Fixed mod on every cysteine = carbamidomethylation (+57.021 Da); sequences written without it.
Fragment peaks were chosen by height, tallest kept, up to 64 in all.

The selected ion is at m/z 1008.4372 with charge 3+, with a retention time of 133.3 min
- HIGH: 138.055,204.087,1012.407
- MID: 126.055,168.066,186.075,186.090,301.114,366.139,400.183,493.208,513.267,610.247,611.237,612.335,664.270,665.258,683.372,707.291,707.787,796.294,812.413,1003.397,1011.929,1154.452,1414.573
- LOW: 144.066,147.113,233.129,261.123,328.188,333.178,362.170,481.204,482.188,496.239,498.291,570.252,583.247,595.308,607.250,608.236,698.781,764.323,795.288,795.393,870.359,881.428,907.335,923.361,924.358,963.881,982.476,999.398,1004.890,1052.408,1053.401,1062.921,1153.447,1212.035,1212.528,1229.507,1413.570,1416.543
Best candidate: NADVLVAESTPPGNDEPYTEQMGN(deam)CGEK (confident)
Modifications: deamidation on N24; Formula: C124H191N33O51S2; Calculated mass: 3022.2808 Da; Intensity explained: 61%; Observed mass: 3022.290 Da; Residues whose order the peaks leave open: N1-A2, P12-E16, P17-Y18, G26-E27
What each peak is: 147.11 (y1), 186.09 (b2), 233.13 (internal-PY-CO), 261.12 (internal-PY), 301.11 (b3), 328.19 (internal-DVL), 333.18 (y3), 362.17 (internal-PYT), 400.18 (b4), 481.20 (internal-PPGND), 493.21 (y4), 496.24 (b5-NH3), 513.27 (b5), 595.31 (b6-NH3), 608.24 (y5), 610.25 (internal-PPGNDE), 612.34 (b6), 665.26 (y6), 683.37 (b7), 698.78 (y12-H2O^2+), 707.79 (y12^2+), 795.39 (b8-NH3), 796.29 (y7), 812.41 (b8), 881.43 (b9-H2O), 907.34 (y8-NH3), 924.36 (y8), 963.88 (y17^2+), 982.48 (b10-H2O), 1003.40 (y18-H2O^2+), 1012.41 (y18^2+), 1053.40 (y9), 1062.92 (y19^2+), 1154.45 (y10), 1414.57 (y12)

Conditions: Species of origin: Homo sapiens. The sample: material: colorectal tissue, microdissected cells (FFPE); clinical group: normal mucosa. The peptides result from digestion with trypsin. The technique used to fragment the peptides was HCD.